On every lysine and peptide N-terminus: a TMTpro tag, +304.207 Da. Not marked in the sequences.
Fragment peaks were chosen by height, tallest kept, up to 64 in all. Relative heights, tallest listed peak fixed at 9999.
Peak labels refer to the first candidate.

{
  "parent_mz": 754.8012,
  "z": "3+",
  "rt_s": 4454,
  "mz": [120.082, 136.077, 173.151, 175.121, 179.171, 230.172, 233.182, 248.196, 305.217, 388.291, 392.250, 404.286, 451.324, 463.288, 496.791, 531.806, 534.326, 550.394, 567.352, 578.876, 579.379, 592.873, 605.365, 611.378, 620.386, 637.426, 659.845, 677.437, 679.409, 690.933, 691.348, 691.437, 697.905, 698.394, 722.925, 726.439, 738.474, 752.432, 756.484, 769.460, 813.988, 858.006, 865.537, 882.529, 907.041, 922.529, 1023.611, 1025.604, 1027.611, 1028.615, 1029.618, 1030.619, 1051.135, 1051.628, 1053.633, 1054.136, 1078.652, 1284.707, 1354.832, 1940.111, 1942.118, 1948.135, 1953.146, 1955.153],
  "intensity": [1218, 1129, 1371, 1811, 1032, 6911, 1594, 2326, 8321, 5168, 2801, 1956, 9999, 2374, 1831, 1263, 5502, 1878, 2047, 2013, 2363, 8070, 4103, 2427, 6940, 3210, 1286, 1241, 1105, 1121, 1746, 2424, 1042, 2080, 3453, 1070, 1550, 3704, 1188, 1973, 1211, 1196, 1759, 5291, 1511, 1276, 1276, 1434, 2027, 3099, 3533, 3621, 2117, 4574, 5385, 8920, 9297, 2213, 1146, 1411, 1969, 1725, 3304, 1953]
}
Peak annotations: [(120.082, "immonium F"), (305.217, "intact tag"), (392.250, "b1"), (451.324, "y1"), (463.288, "b2"), (534.326, "b3"), (550.394, "y2"), (592.873, "b6^2+"), (605.365, "b4"), (637.426, "y3"), (677.437, "FKP internal"), (690.933, "b8^2+"), (738.474, "y4"), (752.432, "b5"), (882.529, "y6"), (1078.652, "y8")]
Sequences that fit:
  SAAAFKPVGSTSVK (very high)
Mods: only the fixed ones
Formula: C84[13C]21H175N19[15N]6O28
Calculated mass: 2261.3565 Da
Precursor mass error: +11.2 ppm
Intensity explained: 37%
Bonds covered: 11 of 13
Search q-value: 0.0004
Protein's organism: Mus musculus
Neutral mass: 2261.382 Da
Stretches of unproven order: P7-V8, G9-S10

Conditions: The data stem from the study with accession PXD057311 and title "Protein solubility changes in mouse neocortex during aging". This one is from Mus musculus. The sample: run type: fraction series; material: neocortex; fraction: basic pH fraction 30. The protease here was trypsin. The fragmentation method was HCD, and the measurements were made on Orbitrap Exploris 480.